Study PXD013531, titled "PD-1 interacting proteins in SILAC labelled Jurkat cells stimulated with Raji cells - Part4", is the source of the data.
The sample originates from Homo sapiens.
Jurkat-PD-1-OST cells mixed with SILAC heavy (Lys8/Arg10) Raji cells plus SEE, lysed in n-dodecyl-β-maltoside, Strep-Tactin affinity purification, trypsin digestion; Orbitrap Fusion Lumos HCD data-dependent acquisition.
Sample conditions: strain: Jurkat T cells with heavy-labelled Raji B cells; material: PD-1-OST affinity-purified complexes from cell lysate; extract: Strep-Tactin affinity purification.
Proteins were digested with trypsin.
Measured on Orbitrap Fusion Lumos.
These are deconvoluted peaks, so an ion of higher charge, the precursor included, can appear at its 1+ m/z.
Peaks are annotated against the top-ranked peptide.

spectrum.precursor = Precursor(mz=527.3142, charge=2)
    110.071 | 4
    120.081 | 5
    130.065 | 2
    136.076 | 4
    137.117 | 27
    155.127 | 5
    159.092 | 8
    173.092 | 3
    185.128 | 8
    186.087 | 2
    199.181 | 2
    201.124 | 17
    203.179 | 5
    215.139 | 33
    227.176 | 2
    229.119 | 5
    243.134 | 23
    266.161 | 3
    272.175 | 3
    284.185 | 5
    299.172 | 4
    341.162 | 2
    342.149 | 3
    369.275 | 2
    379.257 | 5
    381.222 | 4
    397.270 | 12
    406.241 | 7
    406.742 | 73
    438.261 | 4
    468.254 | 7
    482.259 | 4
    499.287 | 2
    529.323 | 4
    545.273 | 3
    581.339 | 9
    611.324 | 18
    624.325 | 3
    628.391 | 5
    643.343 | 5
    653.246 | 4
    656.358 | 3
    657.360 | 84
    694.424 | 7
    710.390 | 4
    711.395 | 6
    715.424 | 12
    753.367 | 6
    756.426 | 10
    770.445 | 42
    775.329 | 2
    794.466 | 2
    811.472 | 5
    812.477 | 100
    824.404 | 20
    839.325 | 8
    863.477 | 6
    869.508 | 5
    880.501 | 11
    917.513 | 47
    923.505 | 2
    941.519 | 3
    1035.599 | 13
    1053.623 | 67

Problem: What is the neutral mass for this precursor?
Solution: Result 1052.614 Da; calc: (m/z − 1.00728) × 2.

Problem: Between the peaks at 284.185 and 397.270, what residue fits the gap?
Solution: The step is 113.085; leucine or isoleucine (L/I) has residue mass 113.084 and matches it.

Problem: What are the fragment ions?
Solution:
ion	m/z
imm F	120.081
y1	185.128
b2	284.185
a3	369.275
b3-18	379.257
b3	397.270
y5	657.360
y6	770.445
b7	869.508
y7	917.513
prec	1053.623

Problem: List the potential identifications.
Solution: K(+8.01)FLPLFDR(+10.01) - 95%